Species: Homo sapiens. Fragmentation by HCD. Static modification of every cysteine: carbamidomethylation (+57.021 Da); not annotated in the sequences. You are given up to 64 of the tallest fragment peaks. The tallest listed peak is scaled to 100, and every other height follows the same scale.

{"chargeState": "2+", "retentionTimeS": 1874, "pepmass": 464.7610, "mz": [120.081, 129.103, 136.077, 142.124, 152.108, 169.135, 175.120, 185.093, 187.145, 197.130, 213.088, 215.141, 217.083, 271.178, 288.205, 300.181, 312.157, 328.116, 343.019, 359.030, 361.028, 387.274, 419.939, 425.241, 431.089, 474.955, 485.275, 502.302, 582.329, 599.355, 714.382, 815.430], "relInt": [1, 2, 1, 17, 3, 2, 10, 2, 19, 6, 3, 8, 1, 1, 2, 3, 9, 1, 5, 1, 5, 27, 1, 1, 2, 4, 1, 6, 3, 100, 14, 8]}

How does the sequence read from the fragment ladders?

The 2+ precursor at m/z 464.7610 corresponds to a neutral mass of 927.507 Da.

We read the y series from the C-terminus, starting from water plus a proton (19.018):
y1 175.120: +156.102 = R
y2 288.205: +113.085 = L/I
y3 387.274: +99.069 = V
y4 502.302: +115.028 = D
y5 599.355: +97.053 = P
y6 714.382: +115.027 = D
y7 815.430: +101.048 = T
The gap from the last y ion to the whole peptide (MH+) is 113.08, which corresponds to L/I

Sequence matched: ITDPDVIR (theoretical mass 927.503 Da). The steps do not tell L from I, so the letters chosen there are not shown by the ladders.

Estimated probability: 99%
Peak annotations: {"y1": 175.120, "y2": 288.205, "y3": 387.274, "y4": 502.302, "y5": 599.355, "y5^2": 300.181, "y6": 714.382, "y7": 815.430, "b2": 215.141, "y2-NH3": 271.178, "y4-NH3": 485.275, "y5-NH3": 582.329, "b2-H2O": 197.130, "b3-H2O": 312.157, "a2": 187.145, "DP-CO internal": 185.093, "DP internal": 213.088, "TD internal": 217.083, "DPD internal": 328.116, "PDVI internal": 425.241}